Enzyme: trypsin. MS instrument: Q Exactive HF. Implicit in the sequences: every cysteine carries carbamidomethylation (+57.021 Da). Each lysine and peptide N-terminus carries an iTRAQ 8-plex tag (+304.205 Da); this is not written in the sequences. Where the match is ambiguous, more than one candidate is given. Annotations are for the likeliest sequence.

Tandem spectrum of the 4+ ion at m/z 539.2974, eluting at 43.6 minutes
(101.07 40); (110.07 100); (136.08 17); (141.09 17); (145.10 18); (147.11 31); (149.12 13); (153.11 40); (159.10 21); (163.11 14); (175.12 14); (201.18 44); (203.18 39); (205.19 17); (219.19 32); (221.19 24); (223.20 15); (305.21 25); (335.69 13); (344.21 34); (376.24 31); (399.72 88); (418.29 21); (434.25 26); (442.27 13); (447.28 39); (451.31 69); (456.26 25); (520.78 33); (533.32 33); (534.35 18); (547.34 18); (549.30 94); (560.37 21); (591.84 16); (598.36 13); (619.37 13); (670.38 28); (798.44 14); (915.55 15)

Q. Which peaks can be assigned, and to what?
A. y1 +K (451.31), b1 +L (418.29), b2 +N[Deamidated] (533.32), b3 +H (670.38), b3^2+ (335.69), b4 +Q (798.44), b4^2+ (399.72), b5^2+ +L (456.26), b6^2+ +E (520.78), b7^2+ +G (549.30), y2-64 (534.35), imm. Q (101.07), imm. H (110.07), whole tag (305.21)

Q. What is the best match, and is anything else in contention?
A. LN[Deamidated]HQLEGLAFQM[Oxidation]K
Est. probability: 99%

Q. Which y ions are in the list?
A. y1.